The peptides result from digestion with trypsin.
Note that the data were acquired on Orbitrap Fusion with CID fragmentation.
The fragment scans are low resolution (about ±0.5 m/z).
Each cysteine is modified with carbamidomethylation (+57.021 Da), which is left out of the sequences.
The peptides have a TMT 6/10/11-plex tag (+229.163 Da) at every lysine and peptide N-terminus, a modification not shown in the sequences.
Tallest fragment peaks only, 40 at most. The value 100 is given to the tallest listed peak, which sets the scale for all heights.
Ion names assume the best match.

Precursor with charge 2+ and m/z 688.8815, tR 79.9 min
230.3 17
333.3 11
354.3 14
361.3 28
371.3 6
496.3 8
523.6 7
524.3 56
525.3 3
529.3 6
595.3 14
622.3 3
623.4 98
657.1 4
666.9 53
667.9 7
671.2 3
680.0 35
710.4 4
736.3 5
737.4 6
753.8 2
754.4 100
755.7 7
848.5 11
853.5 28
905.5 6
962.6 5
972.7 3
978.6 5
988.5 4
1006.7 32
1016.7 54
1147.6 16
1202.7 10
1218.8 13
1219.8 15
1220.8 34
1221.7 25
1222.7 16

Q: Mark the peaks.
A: 371.3 [y3+]; 529.3 [y5+]; 754.4 [y7+]; 853.5 [y8+]; 1016.7 [y9+]; 361.3 [b1+]; 524.3 [b2+]; 623.4 [b3+]; 848.5 [b5+]; 905.5 [b6+]; 1006.7 [b7+]; 1202.7 [b9+]; 354.3 [y3-NH3+]; 736.3 [y7-H2O+]; 737.4 [y7-NH3+]; 988.5 [b7-H2O+]; 333.3 [a1+]; 496.3 [a2+]; 595.3 [a3+]; 978.6 [a7+]; 680.0 [prec-H2O++]; 525.3 [b2+ M+1]

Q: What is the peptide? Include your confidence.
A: MYVPQGTPVR
Reliability: confident

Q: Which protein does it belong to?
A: Cofilin (PAPYR_2165, A0ABQ8UTA7), residues 85 to 94.

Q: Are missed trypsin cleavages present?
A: No.